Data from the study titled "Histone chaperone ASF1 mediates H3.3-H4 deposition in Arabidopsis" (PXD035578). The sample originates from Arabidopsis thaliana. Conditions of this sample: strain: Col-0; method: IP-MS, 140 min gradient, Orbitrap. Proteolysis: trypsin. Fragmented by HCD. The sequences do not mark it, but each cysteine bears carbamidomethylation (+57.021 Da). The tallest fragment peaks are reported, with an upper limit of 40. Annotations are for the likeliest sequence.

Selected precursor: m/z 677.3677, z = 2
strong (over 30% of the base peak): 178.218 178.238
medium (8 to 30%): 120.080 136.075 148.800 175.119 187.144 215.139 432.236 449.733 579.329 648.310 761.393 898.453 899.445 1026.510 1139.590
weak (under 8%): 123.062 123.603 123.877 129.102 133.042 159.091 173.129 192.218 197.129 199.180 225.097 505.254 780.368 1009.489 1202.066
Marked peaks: 898.453 y7+ | 187.144 a2+ | 648.310 y5+ | 215.139 b2+ | 761.393 y6+ | 1139.590 y9+ | 1026.510 y8+ | 175.119 y1+ | 449.733 y7++ | 432.236 y3+ | 1009.489 y8-NH3+ | 159.091 imm. W | 197.129 b2-H2O+
Suggested sequence: TILQHLSEAWR
Certainty: 99%
Molecular formula: C61H96N18O17
Precursor mass error: +0.6 ppm
Cleavages seen: 7 of 10
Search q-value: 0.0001
Neutral mass: 1352.721 Da
Order not shown by the fragments: T1-I2, S7-E8, A9-W10